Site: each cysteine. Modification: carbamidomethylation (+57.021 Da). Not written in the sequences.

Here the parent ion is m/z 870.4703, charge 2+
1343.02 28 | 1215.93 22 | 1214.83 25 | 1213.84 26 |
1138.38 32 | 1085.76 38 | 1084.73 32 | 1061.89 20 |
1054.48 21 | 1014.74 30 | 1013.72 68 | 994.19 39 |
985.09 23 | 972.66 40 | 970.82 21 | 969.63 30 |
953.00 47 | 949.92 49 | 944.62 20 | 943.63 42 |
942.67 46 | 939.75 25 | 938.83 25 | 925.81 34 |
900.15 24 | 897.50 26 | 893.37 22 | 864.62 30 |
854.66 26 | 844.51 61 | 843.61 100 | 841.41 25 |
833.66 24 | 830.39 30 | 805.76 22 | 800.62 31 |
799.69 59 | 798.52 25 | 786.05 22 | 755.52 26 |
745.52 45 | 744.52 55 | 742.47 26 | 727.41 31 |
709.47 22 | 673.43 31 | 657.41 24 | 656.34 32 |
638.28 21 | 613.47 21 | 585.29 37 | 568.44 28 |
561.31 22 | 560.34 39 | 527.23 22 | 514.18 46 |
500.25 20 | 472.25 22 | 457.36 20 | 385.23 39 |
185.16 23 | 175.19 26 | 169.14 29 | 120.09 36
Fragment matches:
* 175.19 = y1
* 560.34 = y6
* 673.43 = y7
* 744.52 = y8
* 843.61 = y9
* 942.67 = y10
* 1013.72 = y11
* 1084.73 = y12
* 1213.84 = y13
* 799.69 = y17^2
* 527.23 = b6
* 656.34 = b7
* 727.41 = b8
* 798.52 = b9
* 897.50 = b10
* 638.28 = b7-H2O
* 709.47 = b8-H2O
* 844.51 = y9 isotope
* 1014.74 = y11 isotope
* 1214.83 = y13 isotope
Suggested sequence: AAPSAEEAAVVALGTLGGR [0.99]
Chemical formula: C74H126N22O26; Calculated mass: 1738.9214 Da; Share of listed intensity explained: 38%; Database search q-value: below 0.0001; Taxon: Toxoplasma gondii; Precursor neutral mass: 1738.926 Da; Residues whose order the peaks leave open: P3-E6, G14-G18

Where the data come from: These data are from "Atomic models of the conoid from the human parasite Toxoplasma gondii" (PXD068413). Biological source: Toxoplasma gondii. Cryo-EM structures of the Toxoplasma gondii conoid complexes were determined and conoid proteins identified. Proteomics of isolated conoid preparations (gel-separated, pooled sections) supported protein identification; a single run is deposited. The proteins underwent trypsin digestion. Acquisition was done on Orbitrap Eclipse. Low-resolution MS/MS; allow 0.5 m/z on fragment masses.